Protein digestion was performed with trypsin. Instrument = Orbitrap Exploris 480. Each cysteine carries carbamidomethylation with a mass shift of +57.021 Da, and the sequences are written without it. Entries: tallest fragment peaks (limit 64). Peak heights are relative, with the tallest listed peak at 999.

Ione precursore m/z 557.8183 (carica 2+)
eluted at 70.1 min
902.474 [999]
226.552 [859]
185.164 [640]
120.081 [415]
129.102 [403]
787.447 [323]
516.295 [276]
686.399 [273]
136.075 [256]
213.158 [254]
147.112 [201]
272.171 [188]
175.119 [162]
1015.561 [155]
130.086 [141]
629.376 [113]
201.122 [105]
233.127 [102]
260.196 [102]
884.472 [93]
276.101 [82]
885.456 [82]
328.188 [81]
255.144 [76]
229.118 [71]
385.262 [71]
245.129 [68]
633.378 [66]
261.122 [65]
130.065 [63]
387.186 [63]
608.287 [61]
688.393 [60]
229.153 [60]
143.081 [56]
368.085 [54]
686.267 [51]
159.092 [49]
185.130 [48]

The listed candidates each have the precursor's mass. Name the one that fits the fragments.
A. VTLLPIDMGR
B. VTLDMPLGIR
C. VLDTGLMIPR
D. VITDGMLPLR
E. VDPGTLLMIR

C. Matched b and y fragment ions: 3 for A, 4 for B, 10 for C, 7 for D and 2 for E.

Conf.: 99%
Annotated peaks: {"y1": 175.119, "y2": 272.171, "y4": 516.295, "y5": 629.376, "y6": 686.399, "y7": 787.447, "y8": 902.474, "y9": 1015.561, "b2": 213.158, "b3": 328.188, "y2-NH3": 255.144, "y8-H2O": 884.472, "a2": 185.164, "int(LD-CO)": 201.122, "int(LD)": 229.118, "int(LM)": 245.129, "int(LDTG)": 387.186}